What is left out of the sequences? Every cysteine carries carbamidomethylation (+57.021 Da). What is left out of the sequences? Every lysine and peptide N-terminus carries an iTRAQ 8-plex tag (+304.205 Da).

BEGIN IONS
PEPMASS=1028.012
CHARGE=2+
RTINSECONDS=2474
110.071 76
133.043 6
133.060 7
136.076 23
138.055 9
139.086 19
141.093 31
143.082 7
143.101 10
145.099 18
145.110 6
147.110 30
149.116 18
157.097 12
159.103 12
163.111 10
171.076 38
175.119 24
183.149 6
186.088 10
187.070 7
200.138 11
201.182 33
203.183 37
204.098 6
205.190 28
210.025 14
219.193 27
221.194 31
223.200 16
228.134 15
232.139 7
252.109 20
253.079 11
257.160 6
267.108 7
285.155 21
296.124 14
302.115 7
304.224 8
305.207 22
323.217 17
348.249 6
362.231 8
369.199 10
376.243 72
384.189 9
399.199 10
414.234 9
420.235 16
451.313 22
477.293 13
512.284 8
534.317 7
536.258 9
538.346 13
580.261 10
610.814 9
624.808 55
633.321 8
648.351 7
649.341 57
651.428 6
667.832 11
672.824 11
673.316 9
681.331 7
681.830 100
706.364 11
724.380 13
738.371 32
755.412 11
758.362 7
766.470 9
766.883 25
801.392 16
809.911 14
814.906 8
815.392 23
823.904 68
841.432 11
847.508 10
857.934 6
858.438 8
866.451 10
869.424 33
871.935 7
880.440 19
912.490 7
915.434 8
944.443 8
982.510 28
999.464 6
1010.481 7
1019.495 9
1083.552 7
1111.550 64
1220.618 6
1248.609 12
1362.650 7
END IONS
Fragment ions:
110.07: imm H
133.06: y1
136.08: imm Y
200.14: internal-NL-28
228.13: internal-NL
252.11: internal-HN
267.11: internal-EH
285.16: internal-NLG
296.12: y2
348.25: a1
376.24: b1
399.20: internal-NLGN
477.29: b2
534.32: b3
624.81: b9(2+)
649.34: b4
672.82: b10-18(2+)
673.32: b10-17(2+)
681.83: b10(2+)
706.36: b5
738.37: b11(2+)
758.36: b12-17(2+)
766.88: b12(2+)
814.91: b13-18(2+)
815.39: b13-17(2+)
823.90: b13(2+)
841.43: a6
869.42: b6
871.94: b14-17(2+)
880.44: b14(2+)
944.44: y8
982.51: b7
1019.50: prec-17(2+)
1083.55: a8
1111.55: b8
1220.62: a9
1248.61: b9
1362.65: b10
Sequence: ATGDGYLEHNLGNIYN
Match confidence: 99%
Not ruled out: none
PTMs: only the fixed ones
Share of listed intensity explained: 53%
Cleavages seen: 15 of 15
Species: Penaeus vannamei
Precursor neutral mass: 2054.009 Da
Termini: one end was not made by the enzyme

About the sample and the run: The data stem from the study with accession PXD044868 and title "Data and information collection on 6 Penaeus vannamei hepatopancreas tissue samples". Sample: Penaeus vannamei. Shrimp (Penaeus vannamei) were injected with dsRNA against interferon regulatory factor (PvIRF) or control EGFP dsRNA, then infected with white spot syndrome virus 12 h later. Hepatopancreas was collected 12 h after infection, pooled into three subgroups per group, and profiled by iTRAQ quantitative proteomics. Sample details: material: hepatopancreas; treatment: white spot syndrome virus infection; time: 12 h post infection. Protease: trypsin. Spectra were acquired on Q Exactive HF.